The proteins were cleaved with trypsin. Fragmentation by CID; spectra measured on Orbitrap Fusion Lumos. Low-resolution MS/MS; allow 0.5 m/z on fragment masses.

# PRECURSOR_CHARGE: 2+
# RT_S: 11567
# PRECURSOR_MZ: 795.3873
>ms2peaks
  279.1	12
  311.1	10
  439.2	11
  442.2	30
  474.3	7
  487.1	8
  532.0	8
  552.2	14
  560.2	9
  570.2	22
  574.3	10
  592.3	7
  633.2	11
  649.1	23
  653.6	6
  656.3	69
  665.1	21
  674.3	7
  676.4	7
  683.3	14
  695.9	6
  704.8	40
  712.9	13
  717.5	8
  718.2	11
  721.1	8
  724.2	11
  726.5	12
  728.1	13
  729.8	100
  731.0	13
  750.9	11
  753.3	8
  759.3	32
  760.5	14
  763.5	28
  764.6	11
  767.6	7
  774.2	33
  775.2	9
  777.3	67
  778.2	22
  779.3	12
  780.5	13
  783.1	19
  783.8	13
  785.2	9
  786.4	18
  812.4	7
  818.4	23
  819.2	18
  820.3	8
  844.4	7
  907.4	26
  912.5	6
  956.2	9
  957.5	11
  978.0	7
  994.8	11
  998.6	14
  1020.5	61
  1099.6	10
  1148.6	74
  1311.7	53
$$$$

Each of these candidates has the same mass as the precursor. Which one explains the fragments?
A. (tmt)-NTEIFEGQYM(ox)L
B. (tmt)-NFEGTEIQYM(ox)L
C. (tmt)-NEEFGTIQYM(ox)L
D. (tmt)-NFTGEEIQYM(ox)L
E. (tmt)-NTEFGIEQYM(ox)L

Answer D: (tmt)-NFTGEEIQYM(ox)L. Matches (b and y ions) = 7 for A, 11 for B, 8 for C, 14 for D and 10 for E.

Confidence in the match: confident
Identified fragments: 1148.6 = b8 | 1020.5 = b7 | 1311.7 = b9 | 442.2 = y3 | 907.4 = b6 | 570.2 = y4 | 786.4 = precursor-18^2+ | 683.3 = y5 | 552.2 = y4-18 | 279.1 = y2 | 1099.6 = y9 | 574.3 = b3-18 | 812.4 = y6 | 474.3 = b2-17 | 592.3 = b3